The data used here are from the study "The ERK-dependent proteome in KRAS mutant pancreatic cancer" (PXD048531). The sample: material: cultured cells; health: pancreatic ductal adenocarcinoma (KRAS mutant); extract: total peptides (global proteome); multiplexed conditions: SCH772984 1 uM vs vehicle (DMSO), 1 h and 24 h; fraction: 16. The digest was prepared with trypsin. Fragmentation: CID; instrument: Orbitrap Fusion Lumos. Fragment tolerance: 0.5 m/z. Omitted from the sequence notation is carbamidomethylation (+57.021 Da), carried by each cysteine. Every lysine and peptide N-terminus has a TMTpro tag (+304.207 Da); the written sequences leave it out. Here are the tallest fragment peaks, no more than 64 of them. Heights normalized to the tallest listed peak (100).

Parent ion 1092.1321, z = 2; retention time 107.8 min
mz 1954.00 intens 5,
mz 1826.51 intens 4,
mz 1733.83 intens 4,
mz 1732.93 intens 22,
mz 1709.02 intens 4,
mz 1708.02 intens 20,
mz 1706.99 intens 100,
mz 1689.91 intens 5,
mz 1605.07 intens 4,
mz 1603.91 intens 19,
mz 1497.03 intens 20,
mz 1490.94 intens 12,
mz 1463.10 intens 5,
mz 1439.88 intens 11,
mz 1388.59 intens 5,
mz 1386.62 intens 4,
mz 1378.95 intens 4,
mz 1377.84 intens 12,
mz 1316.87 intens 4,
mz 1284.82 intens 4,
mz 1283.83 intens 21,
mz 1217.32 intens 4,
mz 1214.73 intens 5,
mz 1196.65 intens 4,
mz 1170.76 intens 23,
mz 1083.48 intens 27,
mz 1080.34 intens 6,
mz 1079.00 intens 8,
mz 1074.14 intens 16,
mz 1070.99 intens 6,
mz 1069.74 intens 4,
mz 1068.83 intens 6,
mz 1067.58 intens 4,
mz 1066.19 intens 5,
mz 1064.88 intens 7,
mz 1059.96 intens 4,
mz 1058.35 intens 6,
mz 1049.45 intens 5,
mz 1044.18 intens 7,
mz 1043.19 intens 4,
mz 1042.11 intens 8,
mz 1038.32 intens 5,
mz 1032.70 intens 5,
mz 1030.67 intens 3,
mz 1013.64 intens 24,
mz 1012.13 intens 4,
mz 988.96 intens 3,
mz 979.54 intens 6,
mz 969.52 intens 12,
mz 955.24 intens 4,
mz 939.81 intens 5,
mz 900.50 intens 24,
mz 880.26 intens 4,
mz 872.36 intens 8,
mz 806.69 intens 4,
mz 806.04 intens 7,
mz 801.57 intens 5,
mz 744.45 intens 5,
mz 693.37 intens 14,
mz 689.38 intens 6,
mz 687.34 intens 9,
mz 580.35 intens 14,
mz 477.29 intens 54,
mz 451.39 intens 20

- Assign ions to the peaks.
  {"y1": 451.39, "y2": 580.35, "y3": 693.37, "y4": 806.69, "y5": 969.52, "y7": 1170.76, "y8": 1283.83, "y10": 1439.88, "y11": 1497.03, "y13": 1706.99, "b2": 477.29, "b4": 687.34, "b5": 744.45, "b6": 801.57, "b7": 900.50, "b8": 1013.64, "b10": 1214.73, "b11": 1377.84, "b12": 1490.94, "b13": 1603.91, "b14": 1732.93, "y13-NH3": 1689.91, "b10-H2O": 1196.65, "y8 13C": 1284.82, "b11 13C": 1378.95, "b13 13C": 1605.07, "y13 13C": 1708.02, "b14 13C": 1733.83}

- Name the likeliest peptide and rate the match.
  {"GDPLGGVISNYLLEK": "high"}

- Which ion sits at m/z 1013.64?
  The peak at m/z 1013.64 comes from b8, that is, the first 8 residues (GDPLGGVI), charge 1+.

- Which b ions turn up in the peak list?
  b2, b4, b5, b6, b7, b8, b10, b11, b12, b13 and b14.

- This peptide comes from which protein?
  Unconventional myosin-Ib (MYO1B, O43795), residues 178 to 192.

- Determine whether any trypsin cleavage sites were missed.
  None were missed.